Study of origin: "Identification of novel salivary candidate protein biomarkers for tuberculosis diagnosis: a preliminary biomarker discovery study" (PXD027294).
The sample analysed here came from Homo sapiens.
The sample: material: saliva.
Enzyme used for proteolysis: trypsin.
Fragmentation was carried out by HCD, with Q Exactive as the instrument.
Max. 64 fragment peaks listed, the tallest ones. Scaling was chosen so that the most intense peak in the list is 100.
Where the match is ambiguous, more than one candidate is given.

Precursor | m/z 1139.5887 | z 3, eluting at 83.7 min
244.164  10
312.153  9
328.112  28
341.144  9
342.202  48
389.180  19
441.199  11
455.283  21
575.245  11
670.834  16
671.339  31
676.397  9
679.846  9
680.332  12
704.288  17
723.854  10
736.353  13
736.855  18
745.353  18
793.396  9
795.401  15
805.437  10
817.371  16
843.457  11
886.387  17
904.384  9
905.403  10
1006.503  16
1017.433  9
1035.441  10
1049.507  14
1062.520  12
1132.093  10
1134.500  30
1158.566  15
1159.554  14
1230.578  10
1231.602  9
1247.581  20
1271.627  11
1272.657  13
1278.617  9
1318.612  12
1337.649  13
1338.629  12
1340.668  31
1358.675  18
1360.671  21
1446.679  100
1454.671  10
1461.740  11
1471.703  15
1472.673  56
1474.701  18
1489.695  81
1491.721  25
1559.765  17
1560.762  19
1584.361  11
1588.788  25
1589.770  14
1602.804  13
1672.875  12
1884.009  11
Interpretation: VLELPYQGEELSMVILLPDDIEDESTGLK[Carbamyl]K
Reliability: very weak, 35%
Alternative assignments: n/a
Precursor neutral mass: 3415.744 Da
Peak annotations: 328.11 is PDD internal, 342.20 is b3, 389.18 is PYQ internal, 441.20 is LPDD internal, 455.28 is b4, 575.25 is PYQGE internal, 676.40 is y6, 704.29 is PYQGEE internal, 736.35 is y13-18(2+), 736.86 is y13-18(2+) M+1, 745.35 is y13(2+), 805.44 is y7, 843.46 is b7, 1049.51 is y9, 1158.57 is b10, 1340.67 is b12-18, 1358.68 is b12, 1471.70 is b13-18, 1472.67 is b13-17, 1588.79 is b14